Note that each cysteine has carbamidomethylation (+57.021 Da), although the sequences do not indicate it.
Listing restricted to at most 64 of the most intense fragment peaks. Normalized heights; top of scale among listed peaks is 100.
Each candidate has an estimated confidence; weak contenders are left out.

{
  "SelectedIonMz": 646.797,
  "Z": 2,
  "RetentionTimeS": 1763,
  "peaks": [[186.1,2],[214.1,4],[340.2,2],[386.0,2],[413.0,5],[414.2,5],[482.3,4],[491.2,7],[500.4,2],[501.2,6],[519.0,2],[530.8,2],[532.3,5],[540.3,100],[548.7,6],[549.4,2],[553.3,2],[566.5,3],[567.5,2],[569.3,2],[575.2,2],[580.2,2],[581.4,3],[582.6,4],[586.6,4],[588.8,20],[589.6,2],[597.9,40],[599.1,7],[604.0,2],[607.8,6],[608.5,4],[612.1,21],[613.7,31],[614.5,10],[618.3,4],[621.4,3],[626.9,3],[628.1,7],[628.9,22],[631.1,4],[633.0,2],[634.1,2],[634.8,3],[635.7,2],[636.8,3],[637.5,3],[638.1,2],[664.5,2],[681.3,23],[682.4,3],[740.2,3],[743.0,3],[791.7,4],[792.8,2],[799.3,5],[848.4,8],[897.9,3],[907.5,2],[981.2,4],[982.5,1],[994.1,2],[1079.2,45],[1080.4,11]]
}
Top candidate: NVPNKQPESS[Phospho]L - about even; NVPNKQPES[Phospho]SL - about even
These differ only in where the modification sits.
From protein: Proton-coupled zinc antiporter SLC30A1 (Slc30a1, Q60738); Protein positions: 493-503; Protein's organism: Mus musculus
Marked peaks under the best match:
y3	386.0
y5	612.1
y6	740.2
y9	1079.2
y9²⁺	540.3
b2	214.1
b5	553.3
b6	681.3
b8	907.5
prec-H3PO4²⁺	597.9
b6 iso1	682.4

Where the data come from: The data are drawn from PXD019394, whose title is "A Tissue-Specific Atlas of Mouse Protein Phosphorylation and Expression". organism=Mus musculus. Sample details: run type: fraction series; material: testis; extract: phosphopeptides, SCX-IMAC enrichment; fraction: 6. Proteolysis was carried out with trypsin. Spectra were acquired by CID fragmentation; the instrument was LTQ Orbitrap. Expect fragment mass errors of up to 0.5 m/z.